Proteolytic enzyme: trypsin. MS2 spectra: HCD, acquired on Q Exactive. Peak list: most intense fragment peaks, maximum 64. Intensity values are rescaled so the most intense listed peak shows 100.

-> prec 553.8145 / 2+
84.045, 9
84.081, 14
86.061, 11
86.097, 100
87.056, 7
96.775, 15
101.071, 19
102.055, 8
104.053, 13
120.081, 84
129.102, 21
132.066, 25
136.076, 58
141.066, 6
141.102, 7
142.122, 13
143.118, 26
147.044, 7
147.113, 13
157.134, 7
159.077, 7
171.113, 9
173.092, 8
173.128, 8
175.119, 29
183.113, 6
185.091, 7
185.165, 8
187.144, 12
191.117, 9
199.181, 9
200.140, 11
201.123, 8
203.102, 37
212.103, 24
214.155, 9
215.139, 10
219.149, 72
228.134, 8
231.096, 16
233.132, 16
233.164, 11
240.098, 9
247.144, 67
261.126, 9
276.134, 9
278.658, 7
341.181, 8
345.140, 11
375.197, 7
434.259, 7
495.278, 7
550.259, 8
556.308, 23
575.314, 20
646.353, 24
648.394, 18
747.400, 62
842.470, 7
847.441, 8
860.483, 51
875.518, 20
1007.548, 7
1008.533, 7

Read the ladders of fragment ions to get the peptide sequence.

Neutral precursor mass: 1105.614 Da, from m/z 553.8145 at charge 2+.

y ions, from the C-terminus, starting at water plus a proton (19.018):
y1 175.119: +156.101 = R
y3 375.197: +200.078 = possibly A + E (order not shown)
y5 575.314: +200.117 = possibly L/I + S, or T + V (order not shown)
y6 646.353: +71.039 = A
y7 747.400: +101.047 = T
y8 860.483: +113.083 = L/I
y9 1007.548: +147.065 = F
Mass difference, last y ion to MH+: 99.07 = V

These singly charged ions give only part of the sequence: VFLTA{200.117}{200.078}R. L = Leu or Ile.

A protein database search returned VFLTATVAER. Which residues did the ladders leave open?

Gap 200.117 -> TV (200.116)
Gap 200.078 -> AE (200.080)
Peptide mass: 1105.613 Da (calculated).

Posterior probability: 0.99
Assigned peaks: 175.119 [y1]; 375.197 [y3]; 575.314 [y5]; 646.353 [y6]; 747.400 [y7]; 860.483 [y8]; 1007.548 [y9]; 247.144 [b2]; 842.470 [y8-H2O]; 495.278 [y9-H2O(2+)]; 219.149 [a2]; 143.118 [VA-CO internal]; 171.113 [VA internal]; 173.092 [TA internal]; 173.128 [TV-CO internal]; 183.113 [TV-H2O internal]; 187.144 [LT-CO internal]; 201.123 [TV internal]; 215.139 [LT internal]; 84.045 [imm. E-H2O]; 86.097 [imm. L/I]; 102.055 [imm. E]; 120.081 [imm. F]